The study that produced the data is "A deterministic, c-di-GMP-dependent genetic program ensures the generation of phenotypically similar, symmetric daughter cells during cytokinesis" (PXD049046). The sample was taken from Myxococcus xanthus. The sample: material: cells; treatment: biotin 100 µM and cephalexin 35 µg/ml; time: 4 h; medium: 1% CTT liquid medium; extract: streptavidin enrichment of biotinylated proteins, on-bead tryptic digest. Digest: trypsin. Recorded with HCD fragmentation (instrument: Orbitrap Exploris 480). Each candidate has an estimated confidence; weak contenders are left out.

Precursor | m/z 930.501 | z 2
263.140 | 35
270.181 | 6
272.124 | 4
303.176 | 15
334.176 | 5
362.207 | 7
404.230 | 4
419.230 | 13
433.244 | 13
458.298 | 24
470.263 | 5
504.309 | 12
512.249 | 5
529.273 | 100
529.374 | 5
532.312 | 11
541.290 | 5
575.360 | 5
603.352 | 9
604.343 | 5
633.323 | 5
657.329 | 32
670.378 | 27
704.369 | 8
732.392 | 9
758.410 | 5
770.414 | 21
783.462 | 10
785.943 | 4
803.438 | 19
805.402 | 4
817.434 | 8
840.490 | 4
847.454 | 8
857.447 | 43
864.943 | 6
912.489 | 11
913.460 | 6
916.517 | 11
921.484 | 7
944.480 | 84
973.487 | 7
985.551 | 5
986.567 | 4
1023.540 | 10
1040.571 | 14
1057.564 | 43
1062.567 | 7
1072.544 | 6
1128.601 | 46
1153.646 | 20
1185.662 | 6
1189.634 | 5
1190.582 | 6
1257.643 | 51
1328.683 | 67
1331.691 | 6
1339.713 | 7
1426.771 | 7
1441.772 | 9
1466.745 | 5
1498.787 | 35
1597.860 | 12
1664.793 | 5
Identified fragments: [(263.140, "b2"), (270.181, "int. VGL"), (272.124, "int. AEA"), (303.176, "y2"), (362.207, "b3"), (419.230, "b4"), (512.249, "y4-NH3"), (529.273, "y4"), (532.312, "b5"), (603.352, "b6"), (657.329, "y5"), (732.392, "b7"), (770.414, "y6"), (803.438, "b8"), (857.447, "y7"), (916.517, "b9"), (921.484, "prec-H2O^2+"), (944.480, "y8"), (1057.564, "y9"), (1128.601, "y10"), (1185.662, "b12-H2O"), (1257.643, "y11"), (1328.683, "y12"), (1441.772, "y13"), (1498.787, "y14"), (1597.860, "y15")]
Peptide matches:
  YVVGLAEALSSLQPEQR 90%
Elemental formula: C82H134N22O27
Calculated monoisotopic mass: 1858.9789 Da
Explained intensity: 70%
Backbone bonds with an ion: 13 of 16
Neutral mass: 1858.987 Da
Order not fixed by the main ion series: Y1-V2, P14-E15, Q16-R17
Likely interfering peptide: FGNNSWLQELPDPITK/2 at m/z 929.97, with y4 458.298, y6 670.378, y7 783.462, y10 1153.646